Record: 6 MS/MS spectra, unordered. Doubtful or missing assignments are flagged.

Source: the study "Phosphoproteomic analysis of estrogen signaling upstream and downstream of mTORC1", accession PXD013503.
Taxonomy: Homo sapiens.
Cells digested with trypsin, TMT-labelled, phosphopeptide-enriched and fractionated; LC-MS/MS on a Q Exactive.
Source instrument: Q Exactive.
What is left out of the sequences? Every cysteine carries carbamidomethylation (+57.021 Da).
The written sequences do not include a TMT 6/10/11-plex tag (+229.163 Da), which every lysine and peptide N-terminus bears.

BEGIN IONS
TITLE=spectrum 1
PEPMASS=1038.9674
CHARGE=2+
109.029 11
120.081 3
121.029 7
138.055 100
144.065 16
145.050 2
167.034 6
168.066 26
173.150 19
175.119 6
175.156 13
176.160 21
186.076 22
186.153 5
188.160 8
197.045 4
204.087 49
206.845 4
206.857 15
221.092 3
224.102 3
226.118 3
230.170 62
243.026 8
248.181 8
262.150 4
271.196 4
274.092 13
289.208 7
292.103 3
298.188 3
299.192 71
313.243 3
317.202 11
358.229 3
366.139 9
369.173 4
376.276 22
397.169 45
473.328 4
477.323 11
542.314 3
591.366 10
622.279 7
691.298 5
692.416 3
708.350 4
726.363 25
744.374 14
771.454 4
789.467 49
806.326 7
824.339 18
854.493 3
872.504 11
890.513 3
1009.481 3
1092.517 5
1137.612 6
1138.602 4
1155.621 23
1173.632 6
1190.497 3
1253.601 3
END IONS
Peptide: S(ph)PQSDPADT(ph)PTNTK, probability 98%
Explained peaks: [(230.170, "cleaved tag"), (369.173, "a1+"), (376.276, "y1+"), (397.169, "b1+"), (477.323, "y2+"), (591.366, "y3+"), (622.279, "b3+"), (691.298, "b4-H2O+"), (692.416, "y4+"), (726.363, "b5-H3PO4+"), (771.454, "y5-H2O+"), (789.467, "y5+"), (806.326, "b5-H2O+"), (824.339, "b5+"), (872.504, "y6-H3PO4+"), (1009.481, "b8-H3PO4+"), (1155.621, "y9-H3PO4+"), (1190.497, "b9-H3PO4+"), (1253.601, "y9+")]

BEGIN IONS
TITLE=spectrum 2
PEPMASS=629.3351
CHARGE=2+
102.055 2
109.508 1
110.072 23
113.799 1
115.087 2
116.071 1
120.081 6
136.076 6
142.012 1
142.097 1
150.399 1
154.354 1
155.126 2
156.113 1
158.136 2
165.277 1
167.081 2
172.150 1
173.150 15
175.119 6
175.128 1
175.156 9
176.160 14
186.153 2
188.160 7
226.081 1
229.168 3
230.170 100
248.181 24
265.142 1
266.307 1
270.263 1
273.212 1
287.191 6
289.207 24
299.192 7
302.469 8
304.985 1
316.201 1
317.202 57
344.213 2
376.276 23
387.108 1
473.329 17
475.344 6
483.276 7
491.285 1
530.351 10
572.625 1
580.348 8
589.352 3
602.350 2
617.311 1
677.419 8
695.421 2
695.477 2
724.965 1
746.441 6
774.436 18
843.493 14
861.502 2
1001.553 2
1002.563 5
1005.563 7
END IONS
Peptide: SPS(ph)FGPK, probability 95%
Explained peaks: [(120.081, "Imm-F"), (230.170, "cleaved tag"), (289.207, "a1+"), (317.202, "b1+"), (376.276, "y1+"), (473.329, "y2+"), (483.276, "b3-H3PO4+"), (530.351, "y3+"), (580.348, "precursor-H3PO4++"), (677.419, "y4+"), (746.441, "y5-H3PO4+"), (843.493, "y6-H3PO4+")]

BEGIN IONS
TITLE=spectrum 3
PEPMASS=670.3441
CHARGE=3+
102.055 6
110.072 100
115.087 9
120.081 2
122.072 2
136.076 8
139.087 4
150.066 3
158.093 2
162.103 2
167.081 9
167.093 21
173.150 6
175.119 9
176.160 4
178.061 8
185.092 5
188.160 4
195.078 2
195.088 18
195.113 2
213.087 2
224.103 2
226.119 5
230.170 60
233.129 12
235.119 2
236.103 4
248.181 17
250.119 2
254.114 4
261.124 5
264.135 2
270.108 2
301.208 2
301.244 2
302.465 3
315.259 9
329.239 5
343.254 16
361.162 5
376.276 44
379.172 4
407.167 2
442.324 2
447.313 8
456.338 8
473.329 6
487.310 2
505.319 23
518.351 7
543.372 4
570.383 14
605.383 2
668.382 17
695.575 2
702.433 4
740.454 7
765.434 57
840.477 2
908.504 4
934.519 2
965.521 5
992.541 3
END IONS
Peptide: ILNTS(ph)PDGHPYEK, probability 80% / ILNT(ph)SPDGHPYEK, probability 15%
The fragments leave the site open.
Explained peaks under the best match: [(102.055, "Imm-E"), (110.072, "Imm-H"), (136.076, "Imm-Y"), (167.093, "internal GH-CO"), (185.092, "internal PD-CO"), (195.088, "internal GH"), (213.087, "internal PD"), (230.170, "cleaved tag"), (233.129, "internal PY-CO"), (235.119, "internal HP"), (261.124, "internal PY"), (270.108, "internal PDG"), (315.259, "a1+"), (343.254, "b1+"), (376.276, "y1+"), (407.167, "internal PDGH"), (456.338, "b2+"), (487.310, "y2-H2O+"), (505.319, "y2+"), (570.383, "b3+"), (668.382, "y3+"), (740.454, "b5-H3PO4+"), (765.434, "y4+")]

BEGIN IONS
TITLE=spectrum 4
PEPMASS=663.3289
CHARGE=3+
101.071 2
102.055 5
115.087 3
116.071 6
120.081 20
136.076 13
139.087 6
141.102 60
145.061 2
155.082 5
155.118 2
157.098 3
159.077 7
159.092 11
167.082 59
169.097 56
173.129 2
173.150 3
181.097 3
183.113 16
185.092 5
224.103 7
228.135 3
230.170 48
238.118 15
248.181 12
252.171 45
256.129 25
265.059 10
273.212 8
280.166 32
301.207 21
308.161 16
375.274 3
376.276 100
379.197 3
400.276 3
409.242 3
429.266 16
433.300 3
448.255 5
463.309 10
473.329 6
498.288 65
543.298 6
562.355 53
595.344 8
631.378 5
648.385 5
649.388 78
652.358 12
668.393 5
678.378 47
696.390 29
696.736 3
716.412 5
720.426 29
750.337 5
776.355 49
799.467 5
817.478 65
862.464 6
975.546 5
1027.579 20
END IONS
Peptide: AQS(ph)PTPS(ph)LPASWK, probability 70% / AQS(ph)PT(ph)PSLPASWK, probability 30%
The fragments leave the site open.
Explained peaks under the best match: [(101.071, "Imm-Q"), (141.102, "internal PA-CO"), (159.077, "internal AS"), (159.092, "Imm-W"), (169.097, "internal PA"), (230.170, "cleaved tag"), (238.118, "internal PAS-H2O"), (256.129, "internal PAS"), (265.059, "internal S(ph)P"), (273.212, "a1+"), (301.207, "b1+"), (376.276, "y1+"), (409.242, "y5++"), (429.266, "b2+"), (498.288, "b3-H3PO4+"), (562.355, "y2+"), (595.344, "b4-H3PO4+"), (631.378, "y3-H2O+"), (649.388, "y3+"), (696.390, "b5-H3PO4+"), (720.426, "y4+"), (776.355, "b5-H2O+"), (799.467, "y5-H2O+"), (817.478, "y5+")]

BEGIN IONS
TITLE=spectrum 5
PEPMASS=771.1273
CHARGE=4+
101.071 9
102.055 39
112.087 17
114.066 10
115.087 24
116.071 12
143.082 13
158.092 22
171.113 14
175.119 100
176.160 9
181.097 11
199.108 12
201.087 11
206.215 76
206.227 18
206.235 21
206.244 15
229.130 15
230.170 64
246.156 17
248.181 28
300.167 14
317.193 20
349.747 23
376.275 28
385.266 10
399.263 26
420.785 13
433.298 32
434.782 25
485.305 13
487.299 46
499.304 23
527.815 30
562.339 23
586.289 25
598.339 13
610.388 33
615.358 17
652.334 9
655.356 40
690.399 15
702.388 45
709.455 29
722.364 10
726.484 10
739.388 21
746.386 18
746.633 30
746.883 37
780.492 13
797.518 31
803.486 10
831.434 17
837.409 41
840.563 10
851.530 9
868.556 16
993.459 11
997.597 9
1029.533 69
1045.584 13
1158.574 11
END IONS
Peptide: LRGAVAAEGAS(ph)DTEREEPTESQGLAAR as its M+1 isotope, probability 98%
Explained peaks: [(101.071, "Imm-Q"), (102.055, "Imm-E"), (112.087, "Imm-R-NH3"), (115.087, "internal AA-CO"), (143.082, "internal AA"), (158.092, "y1-NH3+"), (171.113, "internal AV"), (175.119, "y1+"), (181.097, "internal PT-H2O"), (199.108, "internal PT"), (201.087, "internal AE"), (229.130, "y2-NH3+"), (230.170, "cleaved tag"), (246.156, "y2+"), (300.167, "y3-NH3+"), (317.193, "y3+"), (399.263, "b6++"), (434.782, "b7++"), (487.299, "y5+"), (499.304, "b8++"), (527.815, "b9++"), (610.388, "b4-NH3+"), (615.358, "y6+"), (655.356, "b12-H3PO4++"), (702.388, "y7+"), (709.455, "b5-NH3+"), (722.364, "y13++"), (726.484, "b5+"), (746.386, "precursor-H3PO4++++"), (746.633, "precursor-H3PO4++++ M+1"), (746.883, "precursor-H3PO4++++ M+2"), (780.492, "b6-NH3+"), (797.518, "b6+"), (831.434, "y8+"), (837.409, "y15++"), (840.563, "a7+"), (851.530, "b7-NH3+"), (868.556, "b7+"), (993.459, "y19-H3PO4++"), (997.597, "b8+"), (1029.533, "y10+"), (1158.574, "y11+")]

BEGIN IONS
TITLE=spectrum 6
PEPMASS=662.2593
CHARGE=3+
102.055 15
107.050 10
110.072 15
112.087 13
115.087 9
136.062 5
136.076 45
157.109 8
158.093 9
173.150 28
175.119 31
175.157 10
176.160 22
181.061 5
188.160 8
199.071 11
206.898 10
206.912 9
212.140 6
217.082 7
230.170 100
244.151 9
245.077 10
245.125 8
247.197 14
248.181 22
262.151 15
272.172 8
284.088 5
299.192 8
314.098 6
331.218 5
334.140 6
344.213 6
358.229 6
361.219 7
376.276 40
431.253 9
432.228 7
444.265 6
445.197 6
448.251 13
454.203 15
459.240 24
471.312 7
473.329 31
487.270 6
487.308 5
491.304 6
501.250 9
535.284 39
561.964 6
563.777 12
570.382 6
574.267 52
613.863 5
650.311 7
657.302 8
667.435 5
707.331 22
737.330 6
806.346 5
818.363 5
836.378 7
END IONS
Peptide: GGDDYS(ph)EDEGDSSVSR as its M+1 isotope, probability 99%
Explained peaks: [(102.055, "Imm-E"), (112.087, "Imm-R-NH3"), (136.076, "Imm-Y"), (157.109, "y1-H2O+"), (158.093, "y1-NH3+"), (175.119, "y1+"), (230.170, "cleaved tag"), (245.125, "y2-NH3+"), (262.151, "y2+"), (344.213, "b2+"), (361.219, "y3+"), (448.251, "y4+"), (459.240, "b3+"), (535.284, "y5+"), (574.267, "b4+"), (650.311, "y6+"), (707.331, "y7+"), (737.330, "b5+"), (806.346, "b6-H3PO4+"), (818.363, "y8-H2O+"), (836.378, "y8+")]